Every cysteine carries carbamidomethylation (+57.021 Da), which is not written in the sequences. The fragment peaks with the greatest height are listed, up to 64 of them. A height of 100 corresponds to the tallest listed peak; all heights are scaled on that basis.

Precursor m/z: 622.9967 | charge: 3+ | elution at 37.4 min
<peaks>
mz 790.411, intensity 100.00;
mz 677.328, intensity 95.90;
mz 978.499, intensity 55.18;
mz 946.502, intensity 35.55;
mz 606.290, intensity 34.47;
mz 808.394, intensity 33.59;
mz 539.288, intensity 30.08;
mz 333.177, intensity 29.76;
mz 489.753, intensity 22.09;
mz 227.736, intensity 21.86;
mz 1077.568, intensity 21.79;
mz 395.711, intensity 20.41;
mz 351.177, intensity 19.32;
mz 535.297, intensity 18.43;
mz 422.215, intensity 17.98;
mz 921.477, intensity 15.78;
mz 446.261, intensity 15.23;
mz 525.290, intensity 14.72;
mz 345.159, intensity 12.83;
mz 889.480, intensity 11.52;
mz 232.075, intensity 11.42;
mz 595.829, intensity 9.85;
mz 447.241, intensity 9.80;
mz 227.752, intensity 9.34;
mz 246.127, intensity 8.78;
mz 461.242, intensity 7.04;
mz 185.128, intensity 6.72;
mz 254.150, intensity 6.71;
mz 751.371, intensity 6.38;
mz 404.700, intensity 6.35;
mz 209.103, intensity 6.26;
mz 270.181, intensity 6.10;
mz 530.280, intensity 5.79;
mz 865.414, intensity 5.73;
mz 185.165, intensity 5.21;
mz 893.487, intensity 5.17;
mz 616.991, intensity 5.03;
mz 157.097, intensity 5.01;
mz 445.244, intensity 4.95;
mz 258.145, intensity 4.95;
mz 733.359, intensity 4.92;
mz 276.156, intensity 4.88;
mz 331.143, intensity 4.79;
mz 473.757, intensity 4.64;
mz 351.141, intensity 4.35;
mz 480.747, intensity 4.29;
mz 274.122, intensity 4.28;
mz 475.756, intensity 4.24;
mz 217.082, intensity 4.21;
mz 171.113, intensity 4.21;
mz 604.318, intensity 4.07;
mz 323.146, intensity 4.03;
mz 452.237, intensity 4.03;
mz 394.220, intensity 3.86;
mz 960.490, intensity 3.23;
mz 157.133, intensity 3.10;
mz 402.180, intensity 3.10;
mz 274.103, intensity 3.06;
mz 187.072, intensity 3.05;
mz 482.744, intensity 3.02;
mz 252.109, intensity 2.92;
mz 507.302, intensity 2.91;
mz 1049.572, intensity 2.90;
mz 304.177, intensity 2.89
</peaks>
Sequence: VNHALSEGLGVIACIGEK - firm
Calculated mass: 1865.9669 Da
Precursor mass error: +0.7 ppm
Share of listed intensity explained: 90%
Bonds covered: 13 of 17
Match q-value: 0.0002
Annotation:
<peaks>
mz 790.411, intensity 100.00, assignment y7+;
mz 677.328, intensity 95.90, assignment y6+;
mz 978.499, intensity 55.18, assignment b10+;
mz 946.502, intensity 35.55, assignment y9+;
mz 606.290, intensity 34.47, assignment y5+;
mz 808.394, intensity 33.59, assignment b8+;
mz 539.288, intensity 30.08, assignment b11++;
mz 333.177, intensity 29.76, assignment y3+;
mz 489.753, intensity 22.09, assignment b10++;
mz 227.736, intensity 21.86, assignment ?;
mz 1077.568, intensity 21.79, assignment b11+;
mz 395.711, intensity 20.41, assignment y7++;
mz 351.177, intensity 19.32, assignment b3+;
mz 535.297, intensity 18.43, assignment b5+;
mz 422.215, intensity 17.98, assignment b4+;
mz 921.477, intensity 15.78, assignment b9+;
mz 446.261, intensity 15.23, assignment y4+;
mz 525.290, intensity 14.72, assignment ?;
mz 345.159, intensity 12.83, assignment internal IAC;
mz 889.480, intensity 11.52, assignment y8+;
mz 232.075, intensity 11.42, assignment internal AC;
mz 595.829, intensity 9.85, assignment b12++;
mz 447.241, intensity 9.80, assignment ?;
mz 227.752, intensity 9.34, assignment ?;
mz 246.127, intensity 8.78, assignment internal CI-CO;
mz 461.242, intensity 7.04, assignment b9++;
mz 185.128, intensity 6.72, assignment internal AL;
mz 254.150, intensity 6.71, assignment ?;
mz 751.371, intensity 6.38, assignment b7+;
mz 404.700, intensity 6.35, assignment b8++;
mz 209.103, intensity 6.26, assignment internal HA;
mz 270.181, intensity 6.10, assignment internal LGV;
mz 530.280, intensity 5.79, assignment b11-H2O++;
mz 865.414, intensity 5.73, assignment ?;
mz 185.165, intensity 5.21, assignment ?;
mz 893.487, intensity 5.17, assignment a9+;
mz 616.991, intensity 5.03, assignment parent-H2O+++;
mz 157.097, intensity 5.01, assignment internal GV;
mz 445.244, intensity 4.95, assignment y8++;
mz 258.145, intensity 4.95, assignment y2-H2O+;
mz 733.359, intensity 4.92, assignment b7-H2O+;
mz 276.156, intensity 4.88, assignment y2+;
mz 331.143, intensity 4.79, assignment internal CIG;
mz 473.757, intensity 4.64, assignment y9++;
mz 351.141, intensity 4.35, assignment ?;
mz 480.747, intensity 4.29, assignment b10-H2O++;
mz 274.122, intensity 4.28, assignment internal CI;
mz 475.756, intensity 4.24, assignment ?;
mz 217.082, intensity 4.21, assignment internal SE;
mz 171.113, intensity 4.21, assignment internal GL;
mz 604.318, intensity 4.07, assignment b6-H2O+;
mz 323.146, intensity 4.03, assignment internal NHA;
mz 452.237, intensity 4.03, assignment b9-H2O++;
mz 394.220, intensity 3.86, assignment a4+;
mz 960.490, intensity 3.23, assignment b10-H2O+;
mz 157.133, intensity 3.10, assignment internal AL-CO;
mz 402.180, intensity 3.10, assignment internal ACIG;
mz 274.103, intensity 3.06, assignment internal SEG;
mz 187.072, intensity 3.05, assignment internal EG;
mz 482.744, intensity 3.02, assignment ?;
mz 252.109, intensity 2.92, assignment internal NH;
mz 507.302, intensity 2.91, assignment a5+;
mz 1049.572, intensity 2.90, assignment a11+;
mz 304.177, intensity 2.89, assignment ?
</peaks>

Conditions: The peptides result from digestion with trypsin. The fragmentation method was HCD.